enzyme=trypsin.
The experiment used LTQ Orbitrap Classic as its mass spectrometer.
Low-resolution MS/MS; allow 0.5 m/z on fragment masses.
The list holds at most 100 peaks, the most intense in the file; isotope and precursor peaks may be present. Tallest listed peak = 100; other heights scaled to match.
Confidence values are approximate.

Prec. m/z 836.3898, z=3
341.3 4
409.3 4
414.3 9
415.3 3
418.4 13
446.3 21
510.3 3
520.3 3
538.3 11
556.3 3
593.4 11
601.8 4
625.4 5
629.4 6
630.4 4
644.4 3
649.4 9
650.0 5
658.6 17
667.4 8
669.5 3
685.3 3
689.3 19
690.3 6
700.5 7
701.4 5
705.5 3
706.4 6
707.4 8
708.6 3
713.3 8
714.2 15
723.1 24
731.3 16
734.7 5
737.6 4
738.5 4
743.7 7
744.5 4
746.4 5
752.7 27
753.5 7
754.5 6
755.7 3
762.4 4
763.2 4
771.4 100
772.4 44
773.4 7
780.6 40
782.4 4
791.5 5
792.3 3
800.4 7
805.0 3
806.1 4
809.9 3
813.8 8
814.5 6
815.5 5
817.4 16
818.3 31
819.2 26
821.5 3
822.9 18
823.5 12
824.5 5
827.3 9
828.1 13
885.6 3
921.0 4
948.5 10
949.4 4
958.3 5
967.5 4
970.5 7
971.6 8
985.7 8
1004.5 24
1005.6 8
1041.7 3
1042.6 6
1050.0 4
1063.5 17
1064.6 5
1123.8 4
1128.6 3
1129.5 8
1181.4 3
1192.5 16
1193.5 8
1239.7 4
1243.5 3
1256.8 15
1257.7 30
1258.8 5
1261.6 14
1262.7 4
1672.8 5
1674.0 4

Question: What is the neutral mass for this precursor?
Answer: Multiplying (m/z − 1.00728) by 3 gives a neutral mass of 2506.148 Da.

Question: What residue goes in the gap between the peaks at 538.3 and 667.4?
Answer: The gap is 129.1, which matches glutamate (E), residue mass 129.0.

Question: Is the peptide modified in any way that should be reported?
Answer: Yes, as follows: oxidation on M20.

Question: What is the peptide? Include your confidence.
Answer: YSWRPEGGAPTIEDIPAEEM(+15.99)DK
Confidence in the match: fairly confident

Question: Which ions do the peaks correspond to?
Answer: y7++ at 418.4, y4-H2O at 520.3, y4 at 538.3, b4 at 593.4, b11++ at 601.8, b12-H2O++ or y5-H2O at 649.4, b12++ at 658.6, y5 at 667.4, b13++ at 723.1, y6 at 738.5, y13++ at 752.7, b14-H2O++ at 771.4, b14++ at 780.6, a6 at 791.5, y7-H2O at 817.4, y7-NH3 at 818.3, b15-H2O++ at 828.1, b16++ at 885.6, b17++ at 921.0, y8 at 948.5, y8 iso1 at 949.4, b9 at 1004.5, b9 iso1 at 1005.6, b19++ at 1050.0, y9 at 1063.5, y9 iso1 at 1064.6, y10 at 1192.5, y10 iso1 at 1193.5, b15 at 1672.8, b15 iso1 at 1674.0